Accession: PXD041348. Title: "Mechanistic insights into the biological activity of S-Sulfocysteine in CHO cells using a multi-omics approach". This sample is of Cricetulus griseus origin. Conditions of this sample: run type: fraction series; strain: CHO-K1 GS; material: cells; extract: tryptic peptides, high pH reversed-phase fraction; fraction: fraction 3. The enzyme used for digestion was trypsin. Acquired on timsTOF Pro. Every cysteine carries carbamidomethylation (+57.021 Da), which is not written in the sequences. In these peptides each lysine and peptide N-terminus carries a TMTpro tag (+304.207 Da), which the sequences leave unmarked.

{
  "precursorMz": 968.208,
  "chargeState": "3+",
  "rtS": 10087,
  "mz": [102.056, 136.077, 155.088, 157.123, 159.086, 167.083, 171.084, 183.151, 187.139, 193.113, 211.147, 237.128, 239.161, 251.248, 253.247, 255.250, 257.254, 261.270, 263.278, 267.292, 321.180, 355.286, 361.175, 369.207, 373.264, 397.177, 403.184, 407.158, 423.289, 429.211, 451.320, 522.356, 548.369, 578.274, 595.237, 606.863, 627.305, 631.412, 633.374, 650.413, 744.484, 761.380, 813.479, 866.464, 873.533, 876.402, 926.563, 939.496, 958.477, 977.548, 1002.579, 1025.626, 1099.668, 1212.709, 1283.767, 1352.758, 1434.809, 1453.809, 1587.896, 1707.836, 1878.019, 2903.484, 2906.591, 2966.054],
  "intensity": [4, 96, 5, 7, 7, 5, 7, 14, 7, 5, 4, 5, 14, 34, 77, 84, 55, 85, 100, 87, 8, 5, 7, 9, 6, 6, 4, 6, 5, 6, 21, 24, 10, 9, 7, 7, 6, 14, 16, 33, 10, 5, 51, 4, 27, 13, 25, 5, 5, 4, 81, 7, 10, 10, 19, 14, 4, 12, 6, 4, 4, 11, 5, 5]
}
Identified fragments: 451.32: y1, 522.36: y2, 650.41: y3, 813.48: y4, 926.56: y5, 1025.63: y6, 631.41: b3, 744.48: b4, 873.53: b5, 1002.58: b6, 1212.71: b8, 1283.77: b9, 1878.02: b14, 1352.76: b10-18, 1453.81: b11-18, 407.16: internal YQD, 102.06: imm E, 136.08: imm Y
Assignment: LVNLEEPLASTYQDVLYQAK, probability 0.99
Intensity explained: 37%; Cleavage: one end was not made by the enzyme